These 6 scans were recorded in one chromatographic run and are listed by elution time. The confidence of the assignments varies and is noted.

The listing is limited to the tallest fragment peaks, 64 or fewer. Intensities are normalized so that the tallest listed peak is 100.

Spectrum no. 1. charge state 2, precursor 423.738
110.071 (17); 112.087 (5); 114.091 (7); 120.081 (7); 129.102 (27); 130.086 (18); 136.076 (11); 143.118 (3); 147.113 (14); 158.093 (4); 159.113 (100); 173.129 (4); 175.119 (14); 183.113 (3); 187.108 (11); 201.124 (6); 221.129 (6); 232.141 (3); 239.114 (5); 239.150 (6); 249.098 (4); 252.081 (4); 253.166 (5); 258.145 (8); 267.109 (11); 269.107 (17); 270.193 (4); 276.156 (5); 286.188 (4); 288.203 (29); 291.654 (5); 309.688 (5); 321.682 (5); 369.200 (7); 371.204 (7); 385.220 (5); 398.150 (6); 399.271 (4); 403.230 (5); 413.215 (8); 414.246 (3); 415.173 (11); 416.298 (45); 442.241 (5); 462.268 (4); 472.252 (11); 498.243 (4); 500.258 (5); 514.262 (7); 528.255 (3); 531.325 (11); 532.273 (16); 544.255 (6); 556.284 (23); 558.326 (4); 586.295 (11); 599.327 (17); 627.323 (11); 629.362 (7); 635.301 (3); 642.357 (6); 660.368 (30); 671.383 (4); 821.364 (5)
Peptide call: SVEDLRK [good, 90%]
Fragment annotation:
110.071 (17) [?]; 112.087 (5) [imm R-NH3]; 114.091 (7) [?]; 120.081 (7) [?]; 129.102 (27) [y1-H2O+]; 130.086 (18) [y1-NH3+]; 136.076 (11) [?]; 143.118 (3) [?]; 147.113 (14) [y1+]; 158.093 (4) [?]; 159.113 (100) [a2+]; 173.129 (4) [?]; 175.119 (14) [?]; 183.113 (3) [?]; 187.108 (11) [b2+]; 201.124 (6) [?]; 221.129 (6) [?]; 232.141 (3) [?]; 239.114 (5) [?]; 239.150 (6) [?]; 249.098 (4) [?]; 252.081 (4) [?]; 253.166 (5) [?]; 258.145 (8) [?]; 267.109 (11) [?]; 269.107 (17) [?]; 270.193 (4) [?]; 276.156 (5) [?]; 286.188 (4) [y2-NH3+]; 288.203 (29) [?]; 291.654 (5) [?]; 309.688 (5) [?]; 321.682 (5) [y5-H2O++]; 369.200 (7) [?]; 371.204 (7) [?]; 385.220 (5) [int(DLR)]; 398.150 (6) [?]; 399.271 (4) [y3-NH3+]; 403.230 (5) [?]; 413.215 (8) [?]; 414.246 (3) [?]; 415.173 (11) [?]; 416.298 (45) [y3+]; 442.241 (5) [?]; 462.268 (4) [?]; 472.252 (11) [?]; 498.243 (4) [?]; 500.258 (5) [?]; 514.262 (7) [int(EDLR)]; 528.255 (3) [?]; 531.325 (11) [y4+]; 532.273 (16) [?]; 544.255 (6) [?]; 556.284 (23) [?]; 558.326 (4) [?]; 586.295 (11) [?]; 599.327 (17) [?]; 627.323 (11) [?]; 629.362 (7) [?]; 635.301 (3) [?]; 642.357 (6) [y5-H2O+]; 660.368 (30) [y5+]; 671.383 (4) [?]; 821.364 (5) [?]
Looks chimeric with: VTTFGEHEHGR, 3+, precursor 423.87. Ions: 175.119 [y1+] | 201.124 [b2+] | 232.141 [y2+] | 369.200 [y3+] | 498.243 [y4+] | 635.301 [b6+] | 821.364 [y7+]

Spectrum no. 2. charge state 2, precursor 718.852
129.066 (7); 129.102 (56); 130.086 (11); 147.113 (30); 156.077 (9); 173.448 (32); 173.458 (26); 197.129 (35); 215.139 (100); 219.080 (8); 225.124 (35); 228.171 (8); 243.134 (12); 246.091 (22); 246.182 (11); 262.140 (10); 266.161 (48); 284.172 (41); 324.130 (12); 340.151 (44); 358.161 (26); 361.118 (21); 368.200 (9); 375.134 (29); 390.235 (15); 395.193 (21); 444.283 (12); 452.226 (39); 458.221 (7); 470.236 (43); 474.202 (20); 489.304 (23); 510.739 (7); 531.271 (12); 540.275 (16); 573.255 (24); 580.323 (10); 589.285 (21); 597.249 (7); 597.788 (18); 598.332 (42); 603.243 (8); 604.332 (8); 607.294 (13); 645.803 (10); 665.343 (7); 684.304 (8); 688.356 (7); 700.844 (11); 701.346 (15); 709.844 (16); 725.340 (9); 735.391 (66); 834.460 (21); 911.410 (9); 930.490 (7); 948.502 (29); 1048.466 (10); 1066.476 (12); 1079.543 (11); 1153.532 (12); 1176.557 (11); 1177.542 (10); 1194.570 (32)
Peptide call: EIDMNVHKGEHK [firm, 99%]
Fragment annotation:
129.066 (7) [?]; 129.102 (56) [y1-H2O+]; 130.086 (11) [y1-NH3+]; 147.113 (30) [y1+]; 156.077 (9) [?]; 173.448 (32) [?]; 173.458 (26) [?]; 197.129 (35) [?]; 215.139 (100) [a2+]; 219.080 (8) [?]; 225.124 (35) [b2-H2O+]; 228.171 (8) [?]; 243.134 (12) [b2+]; 246.091 (22) [int(MN)]; 246.182 (11) [?]; 262.140 (10) [?]; 266.161 (48) [y2-H2O+]; 284.172 (41) [y2+]; 324.130 (12) [int(GEH)]; 340.151 (44) [b3-H2O+]; 358.161 (26) [b3+]; 361.118 (21) [int(DMN)]; 368.200 (9) [y6++]; 375.134 (29) [?]; 390.235 (15) [?]; 395.193 (21) [?]; 444.283 (12) [?]; 452.226 (39) [y4-H2O+]; 458.221 (7) [?]; 470.236 (43) [y4+]; 474.202 (20) [int(IDMN)]; 489.304 (23) [?]; 510.739 (7) [?]; 531.271 (12) [y9-H2O++]; 540.275 (16) [y9++]; 573.255 (24) [?]; 580.323 (10) [y5-H2O+]; 589.285 (21) [?]; 597.249 (7) [?]; 597.788 (18) [y10++]; 598.332 (42) [y5+]; 603.243 (8) [b5+]; 604.332 (8) [?]; 607.294 (13) [?]; 645.803 (10) [b11++]; 665.343 (7) [?]; 684.304 (8) [b6-H2O+]; 688.356 (7) [?]; 700.844 (11) [?]; 701.346 (15) [?]; 709.844 (16) [prec-H2O++]; 725.340 (9) [?]; 735.391 (66) [y6+]; 834.460 (21) [y7+]; 911.410 (9) [?]; 930.490 (7) [y8-H2O+]; 948.502 (29) [y8+]; 1048.466 (10) [?]; 1066.476 (12) [?]; 1079.543 (11) [y9+]; 1153.532 (12) [b10+]; 1176.557 (11) [y10-H2O+]; 1177.542 (10) [y10-NH3+]; 1194.570 (32) [y10+]

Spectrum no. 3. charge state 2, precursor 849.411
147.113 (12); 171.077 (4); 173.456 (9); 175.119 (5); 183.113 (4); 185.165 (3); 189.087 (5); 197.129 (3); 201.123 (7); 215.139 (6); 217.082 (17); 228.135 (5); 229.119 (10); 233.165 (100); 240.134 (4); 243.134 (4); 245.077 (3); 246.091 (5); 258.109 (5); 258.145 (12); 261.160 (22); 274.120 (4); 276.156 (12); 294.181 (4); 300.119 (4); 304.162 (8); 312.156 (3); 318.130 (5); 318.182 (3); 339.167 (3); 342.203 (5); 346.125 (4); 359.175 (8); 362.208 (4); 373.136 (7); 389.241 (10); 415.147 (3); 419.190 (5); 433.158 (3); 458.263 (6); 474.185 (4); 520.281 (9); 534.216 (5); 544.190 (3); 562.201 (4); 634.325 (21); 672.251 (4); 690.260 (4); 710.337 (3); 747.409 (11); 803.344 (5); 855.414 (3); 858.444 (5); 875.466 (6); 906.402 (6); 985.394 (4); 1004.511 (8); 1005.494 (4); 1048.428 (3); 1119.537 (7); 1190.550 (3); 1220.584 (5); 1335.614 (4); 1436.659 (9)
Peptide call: no peptide assigned
A peptide near this m/z would explain some peaks: FITDTDEQINMIEK, 2+, precursor 848.91. Ions: 147.113 [y1+] | 261.160 [b2+] | 276.156 [y2+] | 362.208 [b3+] | 389.241 [y3+] | 520.281 [y4+] | 634.325 [y5+] | 747.409 [y6+] | 875.466 [y7+] | 1004.511 [y8+] | 1119.537 [y9+] | 1220.584 [y10+] | 1335.614 [y11+] | 1436.659 [y12+]

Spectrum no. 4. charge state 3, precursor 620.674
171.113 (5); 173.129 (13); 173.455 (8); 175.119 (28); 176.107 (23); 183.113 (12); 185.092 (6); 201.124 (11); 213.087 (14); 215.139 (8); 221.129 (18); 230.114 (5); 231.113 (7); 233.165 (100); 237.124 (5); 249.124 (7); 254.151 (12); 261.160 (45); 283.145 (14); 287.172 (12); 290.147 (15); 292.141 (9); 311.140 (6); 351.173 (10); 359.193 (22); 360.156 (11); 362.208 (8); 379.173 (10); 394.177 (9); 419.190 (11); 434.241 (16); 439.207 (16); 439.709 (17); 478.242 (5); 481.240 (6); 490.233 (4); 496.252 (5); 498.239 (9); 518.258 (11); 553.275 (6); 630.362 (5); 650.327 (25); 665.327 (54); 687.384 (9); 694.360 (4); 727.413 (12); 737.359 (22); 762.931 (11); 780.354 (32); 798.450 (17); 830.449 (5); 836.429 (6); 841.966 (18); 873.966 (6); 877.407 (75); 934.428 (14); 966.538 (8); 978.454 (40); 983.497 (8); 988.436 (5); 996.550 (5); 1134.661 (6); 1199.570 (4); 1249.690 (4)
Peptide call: LSAAAIREPSLGPVFGM(ox)K [good, 90%]
Fragment annotation:
171.113 (5) [?]; 173.129 (13) [a2+]; 173.455 (8) [?]; 175.119 (28) [?]; 176.107 (23) [?]; 183.113 (12) [b2-H2O+]; 185.092 (6) [?]; 201.124 (11) [b2+]; 213.087 (14) [?]; 215.139 (8) [?]; 221.129 (18) [?]; 230.114 (5) [?]; 231.113 (7) [?]; 233.165 (100) [?]; 237.124 (5) [?]; 249.124 (7) [?]; 254.151 (12) [b3-H2O+]; 261.160 (45) [?]; 283.145 (14) [?]; 287.172 (12) [y3-CH4SO+]; 290.147 (15) [?]; 292.141 (9) [?]; 311.140 (6) [?]; 351.173 (10) [y3+]; 359.193 (22) [?]; 360.156 (11) [?]; 362.208 (8) [?]; 379.173 (10) [?]; 394.177 (9) [?]; 419.190 (11) [?]; 434.241 (16) [y4-CH4SO+]; 439.207 (16) [?]; 439.709 (17) [?]; 478.242 (5) [?]; 481.240 (6) [?]; 490.233 (4) [?]; 496.252 (5) [?]; 498.239 (9) [y4+]; 518.258 (11) [?]; 553.275 (6) [?]; 630.362 (5) [y6-CH4SO+]; 650.327 (25) [?]; 665.327 (54) [?]; 687.384 (9) [y7-CH4SO+]; 694.360 (4) [y6+]; 727.413 (12) [?]; 737.359 (22) [?]; 762.931 (11) [?]; 780.354 (32) [?]; 798.450 (17) [y16-CH4SO++]; 830.449 (5) [y16++]; 836.429 (6) [?]; 841.966 (18) [y17-CH4SO++]; 873.966 (6) [y17++]; 877.407 (75) [?]; 934.428 (14) [?]; 966.538 (8) [?]; 978.454 (40) [?]; 983.497 (8) [?]; 988.436 (5) [?]; 996.550 (5) [b10+]; 1134.661 (6) [?]; 1199.570 (4) [?]; 1249.690 (4) [?]
Looks chimeric with: FITPDFVEDR, 2+, precursor 619.81. Ions: 175.119 [y1+] | 261.160 [b2+] | 290.147 [y2+] | 362.208 [b3+] | 419.190 [y3+] | 518.258 [y4+] | 665.327 [y5+] | 780.354 [y6+] | 877.407 [y7+] | 978.454 [y8+]

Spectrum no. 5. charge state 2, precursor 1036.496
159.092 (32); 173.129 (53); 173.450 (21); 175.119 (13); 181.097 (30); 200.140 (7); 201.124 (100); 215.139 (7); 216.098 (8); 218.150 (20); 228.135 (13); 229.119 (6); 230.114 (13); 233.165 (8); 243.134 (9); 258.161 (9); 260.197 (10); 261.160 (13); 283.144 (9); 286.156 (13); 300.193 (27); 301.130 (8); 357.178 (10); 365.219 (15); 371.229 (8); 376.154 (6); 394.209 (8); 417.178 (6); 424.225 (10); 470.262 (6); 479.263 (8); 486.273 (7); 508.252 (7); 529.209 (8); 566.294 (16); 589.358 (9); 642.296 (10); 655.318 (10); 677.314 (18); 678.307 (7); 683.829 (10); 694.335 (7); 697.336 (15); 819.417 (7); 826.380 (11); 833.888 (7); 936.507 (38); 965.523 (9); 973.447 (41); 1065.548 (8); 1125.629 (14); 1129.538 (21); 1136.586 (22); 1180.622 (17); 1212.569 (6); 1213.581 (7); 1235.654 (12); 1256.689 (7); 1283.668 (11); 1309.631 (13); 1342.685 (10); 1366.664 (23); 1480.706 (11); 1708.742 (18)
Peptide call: LGC(cam)DMLM(ox)VAEPSYSLELK [fair, 80%]; alternatively LGC(cam)DM(ox)LMVAEPSYSLELK [speculative, 10%]
Too few site-determining ions to place the modification firmly.
Fragment annotation, taking the likeliest candidate:
159.092 (32) [?]; 173.129 (53) [?]; 173.450 (21) [?]; 175.119 (13) [?]; 181.097 (30) [?]; 200.140 (7) [?]; 201.124 (100) [?]; 215.139 (7) [?]; 216.098 (8) [?]; 218.150 (20) [?]; 228.135 (13) [?]; 229.119 (6) [?]; 230.114 (13) [?]; 233.165 (8) [?]; 243.134 (9) [?]; 258.161 (9) [?]; 260.197 (10) [y2+]; 261.160 (13) [?]; 283.144 (9) [?]; 286.156 (13) [?]; 300.193 (27) [?]; 301.130 (8) [?]; 357.178 (10) [?]; 365.219 (15) [?]; 371.229 (8) [y3-H2O+]; 376.154 (6) [?]; 394.209 (8) [?]; 417.178 (6) [?]; 424.225 (10) [?]; 470.262 (6) [?]; 479.263 (8) [?]; 486.273 (7) [?]; 508.252 (7) [?]; 529.209 (8) [?]; 566.294 (16) [?]; 589.358 (9) [y5+]; 642.296 (10) [?]; 655.318 (10) [?]; 677.314 (18) [?]; 678.307 (7) [?]; 683.829 (10) [?]; 694.335 (7) [?]; 697.336 (15) [?]; 819.417 (7) [?]; 826.380 (11) [?]; 833.888 (7) [?]; 936.507 (38) [y8+]; 965.523 (9) [?]; 973.447 (41) [?]; 1065.548 (8) [y9+]; 1125.629 (14) [?]; 1129.538 (21) [?]; 1136.586 (22) [y10+]; 1180.622 (17) [?]; 1212.569 (6) [?]; 1213.581 (7) [?]; 1235.654 (12) [y11+]; 1256.689 (7) [?]; 1283.668 (11) [?]; 1309.631 (13) [?]; 1342.685 (10) [?]; 1366.664 (23) [?]; 1480.706 (11) [?]; 1708.742 (18) [?]

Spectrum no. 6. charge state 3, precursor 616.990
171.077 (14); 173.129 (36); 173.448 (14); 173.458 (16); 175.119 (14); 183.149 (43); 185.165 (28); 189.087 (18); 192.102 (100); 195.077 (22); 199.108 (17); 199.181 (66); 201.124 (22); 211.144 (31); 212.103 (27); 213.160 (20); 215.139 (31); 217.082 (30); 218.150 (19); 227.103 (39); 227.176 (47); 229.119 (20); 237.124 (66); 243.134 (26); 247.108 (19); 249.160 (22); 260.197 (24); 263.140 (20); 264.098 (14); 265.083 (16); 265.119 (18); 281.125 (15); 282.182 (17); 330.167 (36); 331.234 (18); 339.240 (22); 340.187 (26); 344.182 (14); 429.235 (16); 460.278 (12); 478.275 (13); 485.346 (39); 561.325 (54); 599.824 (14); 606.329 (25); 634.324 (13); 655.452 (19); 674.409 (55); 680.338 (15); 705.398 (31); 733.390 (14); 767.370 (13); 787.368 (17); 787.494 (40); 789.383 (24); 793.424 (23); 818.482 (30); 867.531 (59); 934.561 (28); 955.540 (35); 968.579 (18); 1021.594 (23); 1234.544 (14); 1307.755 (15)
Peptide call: YTSLDSNLHIVSQMLK [good, 90%]
Fragment annotation:
171.077 (14) [?]; 173.129 (36) [?]; 173.448 (14) [?]; 173.458 (16) [?]; 175.119 (14) [?]; 183.149 (43) [?]; 185.165 (28) [?]; 189.087 (18) [?]; 192.102 (100) [?]; 195.077 (22) [?]; 199.108 (17) [?]; 199.181 (66) [?]; 201.124 (22) [?]; 211.144 (31) [?]; 212.103 (27) [?]; 213.160 (20) [?]; 215.139 (31) [?]; 217.082 (30) [?]; 218.150 (19) [?]; 227.103 (39) [?]; 227.176 (47) [?]; 229.119 (20) [?]; 237.124 (66) [a2+]; 243.134 (26) [?]; 247.108 (19) [b2-H2O+]; 249.160 (22) [?]; 260.197 (24) [y2+]; 263.140 (20) [?]; 264.098 (14) [?]; 265.083 (16) [?]; 265.119 (18) [b2+]; 281.125 (15) [?]; 282.182 (17) [?]; 330.167 (36) [?]; 331.234 (18) [?]; 339.240 (22) [?]; 340.187 (26) [?]; 344.182 (14) [?]; 429.235 (16) [?]; 460.278 (12) [?]; 478.275 (13) [y8++]; 485.346 (39) [?]; 561.325 (54) [?]; 599.824 (14) [?]; 606.329 (25) [y5+]; 634.324 (13) [?]; 655.452 (19) [?]; 674.409 (55) [?]; 680.338 (15) [?]; 705.398 (31) [y6+]; 733.390 (14) [?]; 767.370 (13) [?]; 787.368 (17) [?]; 787.494 (40) [?]; 789.383 (24) [?]; 793.424 (23) [?]; 818.482 (30) [y7+]; 867.531 (59) [?]; 934.561 (28) [?]; 955.540 (35) [y8+]; 968.579 (18) [?]; 1021.594 (23) [?]; 1234.544 (14) [?]; 1307.755 (15) [?]

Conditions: This sample is of Fusobacterium nucleatum subsp. nucleatum ATCC 23726 origin. Sample details: strain: ATCC 23726; material: cells; genome: NZ_CP028109.1. Digestion enzyme: trypsin. Spectra from Orbitrap Fusion, fragmentation method HCD.